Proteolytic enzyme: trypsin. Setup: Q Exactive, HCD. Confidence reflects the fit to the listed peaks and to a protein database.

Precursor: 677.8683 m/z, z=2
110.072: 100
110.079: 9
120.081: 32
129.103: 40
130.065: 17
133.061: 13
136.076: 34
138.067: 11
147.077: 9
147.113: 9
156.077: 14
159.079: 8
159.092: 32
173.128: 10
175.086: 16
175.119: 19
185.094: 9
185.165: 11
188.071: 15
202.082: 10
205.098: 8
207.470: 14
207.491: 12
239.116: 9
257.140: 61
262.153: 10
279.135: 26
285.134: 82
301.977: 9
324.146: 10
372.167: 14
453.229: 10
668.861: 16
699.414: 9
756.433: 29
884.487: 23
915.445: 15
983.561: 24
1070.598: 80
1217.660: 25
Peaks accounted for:
mz,ion
175.119,y1 +R
262.153,y2 +S
699.414,y6
756.433,y7 +G
884.487,y8 +Q
983.561,y9 +V
1070.598,y10 +S
1217.660,y11 +F
285.134,b2 +HF
372.167,b3 +S
453.229,b4-H2O
257.140,a2
668.861,parent-H2O²⁺
110.072,imm H
120.081,imm F
Shortlist:
* HFSVQGPLNISR - 99%
Elemental formula: C60H95N19O17
Monoisotopic mass: 1353.7153 Da
Backbone bonds with an ion: 8 of 11
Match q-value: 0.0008
Measured neutral mass: 1353.722 Da